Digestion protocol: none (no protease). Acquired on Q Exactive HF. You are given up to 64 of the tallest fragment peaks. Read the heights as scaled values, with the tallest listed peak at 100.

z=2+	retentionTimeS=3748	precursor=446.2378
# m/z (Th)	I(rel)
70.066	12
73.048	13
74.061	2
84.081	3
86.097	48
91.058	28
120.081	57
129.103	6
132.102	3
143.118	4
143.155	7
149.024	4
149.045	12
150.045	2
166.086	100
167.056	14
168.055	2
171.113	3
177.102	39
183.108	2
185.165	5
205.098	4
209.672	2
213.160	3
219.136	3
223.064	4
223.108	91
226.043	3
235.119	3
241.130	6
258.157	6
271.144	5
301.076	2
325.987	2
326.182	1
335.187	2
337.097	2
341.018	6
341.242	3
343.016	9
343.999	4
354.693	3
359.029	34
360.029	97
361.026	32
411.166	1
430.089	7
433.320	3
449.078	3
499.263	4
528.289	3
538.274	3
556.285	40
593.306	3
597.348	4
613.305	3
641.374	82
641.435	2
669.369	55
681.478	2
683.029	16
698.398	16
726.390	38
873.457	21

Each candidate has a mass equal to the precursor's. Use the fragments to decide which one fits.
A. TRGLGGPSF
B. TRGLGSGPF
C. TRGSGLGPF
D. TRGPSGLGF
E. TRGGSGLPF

(D)

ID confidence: almost certain, 98%
Marked peaks: y_1+ = 166.086, y_2+ = 223.108, a_7+ = 641.374, immonium F = 120.081, b_7+ = 669.369, immonium L/I = 86.097, b_6+ = 556.285, b_8+ = 726.390, a_8+ = 698.398, immonium P = 70.066, b_2+ = 258.157, b_2-NH3+ = 241.130, b_5+ = 499.263, y_2-H2O+ = 205.098, internal GL-CO = 143.118, a_6+ = 528.289, b_6-H2O+ = 538.274, internal GL = 171.113, b_8-H2O++ = 354.693, a_1+ = 74.061, b_7++ = 335.187, b_7-H2O++ = 326.182